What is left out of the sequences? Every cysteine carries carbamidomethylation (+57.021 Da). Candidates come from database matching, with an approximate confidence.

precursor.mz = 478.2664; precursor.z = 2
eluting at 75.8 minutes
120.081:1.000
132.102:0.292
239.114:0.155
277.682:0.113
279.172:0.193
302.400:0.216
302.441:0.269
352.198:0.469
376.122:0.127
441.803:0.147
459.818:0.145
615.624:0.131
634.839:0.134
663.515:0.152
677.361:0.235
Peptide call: THLPEVFL (95%)
Explained intensity: 62% | Backbone bonds with an ion: 4 of 7 | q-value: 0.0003 | Source protein: Vitamin D-binding protein (GC, P02774) | Position in protein: 354-361 | Protein's organism: Homo sapiens | Specificity: one end was not made by the enzyme | Residues whose order the peaks leave open: T1-H2, P4-V6
Annotated peaks: imm(F) (120.08), y1 (132.10), b2 (239.11), y2 (279.17), b3 (352.20), b6 (677.36)

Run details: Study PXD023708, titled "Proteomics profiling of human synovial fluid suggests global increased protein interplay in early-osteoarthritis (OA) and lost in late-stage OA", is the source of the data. The material is from Homo sapiens. The sample: material: synovial fluid; clinical group: knee osteoarthritis. Digestion enzyme: trypsin. Run on Q Exactive HF-X, fragmented with HCD.